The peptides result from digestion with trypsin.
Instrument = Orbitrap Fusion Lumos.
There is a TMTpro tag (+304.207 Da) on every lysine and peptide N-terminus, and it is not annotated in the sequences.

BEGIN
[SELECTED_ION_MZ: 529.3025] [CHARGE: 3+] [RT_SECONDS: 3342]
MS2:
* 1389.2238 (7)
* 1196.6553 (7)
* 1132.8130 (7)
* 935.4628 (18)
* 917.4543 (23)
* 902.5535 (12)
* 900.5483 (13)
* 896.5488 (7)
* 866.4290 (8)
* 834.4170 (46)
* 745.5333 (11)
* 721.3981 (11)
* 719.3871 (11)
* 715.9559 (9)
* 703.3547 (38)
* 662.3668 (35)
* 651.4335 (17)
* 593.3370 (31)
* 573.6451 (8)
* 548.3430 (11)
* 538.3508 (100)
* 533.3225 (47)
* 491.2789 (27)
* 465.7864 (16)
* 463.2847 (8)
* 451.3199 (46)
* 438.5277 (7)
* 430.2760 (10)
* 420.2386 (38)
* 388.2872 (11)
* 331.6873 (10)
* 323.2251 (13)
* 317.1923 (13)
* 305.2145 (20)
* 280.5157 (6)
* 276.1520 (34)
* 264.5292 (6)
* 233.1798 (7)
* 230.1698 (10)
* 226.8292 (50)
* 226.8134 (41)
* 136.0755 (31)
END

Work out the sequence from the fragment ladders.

For precursor m/z 529.3025 and charge 3+: neutral mass 1584.886 Da.

Reading the y ions from the C-terminus, with water plus a proton (19.018) as the start:
y1 451.3199: +432.3021 = K(+304.21)
y2 538.3508: +87.0309 = S
y3 651.4335: +113.0827 = L/I
Gap between the last y ion and the whole peptide (MH+): 934.46 = a gap, left open

b ions in order from the N-terminus, measured from a proton (1.007):
b1 420.2386: +419.2313 = D with the terminal +304.21
b2 533.3225: +113.0839 = L/I
b3 662.3668: +129.0443 = E
b4 719.3871: +57.0203 = G
b5 834.4170: +115.0299 = D
b6 935.4628: +101.0458 = T
What is left from the last b ion to MH+ less water: 632.42 = a gap, left open

Peptide matched to the spectrum: DLEGDTLSK, computed mass 1584.886 Da. Telling L from I takes more than these masses.

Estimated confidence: 99%
Interpreted peaks: intact tag at 305.2145, b1 at 420.2386, y1 at 451.3199, b2 at 533.3225, y2 at 538.3508, y3 at 651.4335, b3 at 662.3668, b4 at 719.3871, b5 at 834.4170, b6-18 at 917.4543, b6 at 935.4628
Further peaks fit a co-eluting peptide: DAPDYQYLAAR (3+, m/z 529.61): y3 at 317.1923, y4 at 430.2760, b2 at 491.2789, y5 at 593.3370, b4 at 703.3547, y6 at 721.3981